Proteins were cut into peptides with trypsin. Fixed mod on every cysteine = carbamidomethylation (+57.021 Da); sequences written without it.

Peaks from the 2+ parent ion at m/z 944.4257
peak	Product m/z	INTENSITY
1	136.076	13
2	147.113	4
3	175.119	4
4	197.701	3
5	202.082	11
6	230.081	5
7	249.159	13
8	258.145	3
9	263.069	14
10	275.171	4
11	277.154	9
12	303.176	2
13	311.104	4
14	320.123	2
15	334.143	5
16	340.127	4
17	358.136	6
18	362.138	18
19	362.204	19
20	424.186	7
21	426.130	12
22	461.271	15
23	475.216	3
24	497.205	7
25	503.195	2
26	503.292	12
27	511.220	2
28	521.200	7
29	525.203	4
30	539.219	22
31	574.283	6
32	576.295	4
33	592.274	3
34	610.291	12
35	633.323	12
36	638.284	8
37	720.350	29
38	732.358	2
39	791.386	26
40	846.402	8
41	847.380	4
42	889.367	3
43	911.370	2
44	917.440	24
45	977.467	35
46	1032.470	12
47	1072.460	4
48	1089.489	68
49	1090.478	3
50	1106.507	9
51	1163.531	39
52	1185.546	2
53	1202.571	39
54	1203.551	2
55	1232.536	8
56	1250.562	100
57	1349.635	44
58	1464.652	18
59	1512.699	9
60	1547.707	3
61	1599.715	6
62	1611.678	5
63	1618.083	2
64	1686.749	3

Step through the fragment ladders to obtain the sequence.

At charge 2+, a precursor m/z of 944.4257 gives a neutral mass of 1886.837 Da.

y ions read from the C-terminal end; the starting point is water plus a proton (19.018):
y1 147.113: +128.095 = K
y2 275.171: +128.058 = Q
y3 362.204: +87.033 = S
y4 461.271: +99.067 = V
y5 576.295: +115.024 = D
y6 633.323: +57.028 = G
y7 720.350: +87.027 = S
y8 791.386: +71.036 = A
y9 977.467: +186.081 = W
y10 1106.507: +129.040 = E
y11 1163.531: +57.024 = G
y12 1250.562: +87.031 = S
y13 1349.635: +99.073 = V
y14 1464.652: +115.017 = D
y15 1611.678: +147.026 = M(+15.99)
Final y -> MH+: 276.17 = tentatively L/I + Y, order unknown

We read the b series from the N-terminus, starting from a proton (1.007):
b2 277.154: +276.147 = tentatively L/I + Y, order unknown
b3 424.186: +147.032 = M(+15.99)
b4 539.219: +115.033 = D
b5 638.284: +99.065 = V
b ion 911.370: +273.086 = a gap (residues unknown)

The steps fix (276.147 Da)M(ox)DVSGEWASGDVSQK, where a mass stands for residues that they leave open.

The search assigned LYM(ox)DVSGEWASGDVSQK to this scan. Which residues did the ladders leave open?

276.147 Da is LY, whose residues add up to 276.147.
The whole peptide comes to 1886.836 Da, against 1886.837 measured.

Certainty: secure
Fragment annotation:
ion	m/z
imm(Y)	136.076
y1	147.113
a2	249.159
y2-NH3	258.145
int M(ox)D	263.069
y2	275.171
b2	277.154
int YM(ox)	311.104
int M(ox)DV	362.138
y3	362.204
b3	424.186
int YM(ox)D	426.130
y4	461.271
b4-CH4SO	475.216
a4	511.220
b4-H2O	521.200
int YM(ox)DV	525.203
b4	539.219
b5-CH4SO	574.283
y5	576.295
a5	610.291
y6	633.323
b5	638.284
y7	720.350
y8	791.386
b8-CH4SO	847.380
b8	911.370
y9	977.467
y10-NH3	1089.489
y10	1106.507
y11	1163.531
y12-H2O	1232.536
y12	1250.562
y13	1349.635
y14	1464.652
y15	1611.678
Likely interfering peptide: NSSSYFLGDANNDSLQR, charge 2, m/z 944.43; its peaks: y1 175.119, b2 202.082, y2 303.176, y4 503.292, y6 732.358, y7 846.402, y8 917.440, y9 1032.470, y11 1202.571, y13 1512.699